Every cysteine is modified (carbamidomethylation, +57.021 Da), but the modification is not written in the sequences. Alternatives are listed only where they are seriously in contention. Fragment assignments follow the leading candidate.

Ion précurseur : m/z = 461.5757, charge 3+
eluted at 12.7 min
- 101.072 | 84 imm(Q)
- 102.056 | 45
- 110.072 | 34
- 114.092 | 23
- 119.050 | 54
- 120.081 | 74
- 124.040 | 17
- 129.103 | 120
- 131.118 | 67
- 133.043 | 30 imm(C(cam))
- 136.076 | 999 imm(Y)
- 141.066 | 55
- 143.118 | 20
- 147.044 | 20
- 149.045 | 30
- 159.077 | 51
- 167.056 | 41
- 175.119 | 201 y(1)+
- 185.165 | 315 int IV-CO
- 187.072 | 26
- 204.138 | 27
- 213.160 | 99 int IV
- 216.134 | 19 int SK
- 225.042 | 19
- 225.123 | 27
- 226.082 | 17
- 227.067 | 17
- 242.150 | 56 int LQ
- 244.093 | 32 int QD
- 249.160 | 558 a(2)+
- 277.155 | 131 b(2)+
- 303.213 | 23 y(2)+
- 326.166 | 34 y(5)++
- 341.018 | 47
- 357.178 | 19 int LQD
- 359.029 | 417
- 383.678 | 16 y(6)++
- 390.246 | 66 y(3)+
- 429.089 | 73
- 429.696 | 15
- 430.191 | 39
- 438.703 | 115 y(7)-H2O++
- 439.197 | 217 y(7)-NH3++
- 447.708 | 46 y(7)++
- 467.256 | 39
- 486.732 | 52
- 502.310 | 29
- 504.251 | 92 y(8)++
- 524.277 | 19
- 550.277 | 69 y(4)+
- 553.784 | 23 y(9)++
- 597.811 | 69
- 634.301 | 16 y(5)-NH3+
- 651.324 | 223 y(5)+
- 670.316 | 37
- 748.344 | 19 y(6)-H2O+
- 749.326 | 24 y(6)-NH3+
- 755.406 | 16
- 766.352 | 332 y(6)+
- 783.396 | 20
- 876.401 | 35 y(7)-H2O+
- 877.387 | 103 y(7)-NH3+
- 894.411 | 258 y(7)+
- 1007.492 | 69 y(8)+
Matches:
1) YIVLQDTCSKR | firm
Modifications: only the fixed ones; Elemental formula: C59H99N17O19S; Theoretical neutral mass: 1381.7024 Da; Cleavages seen: 9 of 10; Organism: Homo sapiens; Neutral mass: 1381.705 Da

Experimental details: Sample species: Homo sapiens. Primary human umbilical vein endothelial cells (HUVECs) were inflammatory stimulated, and their secretome was profiled by shotgun proteomics to find induced cytokines and chemokines. These candidates were then used to build a targeted MRM assay. This dataset holds the shotgun runs of supernatants from interleukin-1 beta stimulated cells. Conditions of this sample: strain: HUVEC (primary human umbilical vein endothelial cells); material: cell culture supernatant (secretome); treatment: interleukin-1 beta; method: shotgun LC-MS/MS, Q Exactive. Protein cleavage by trypsin. Peptides were fragmented with HCD.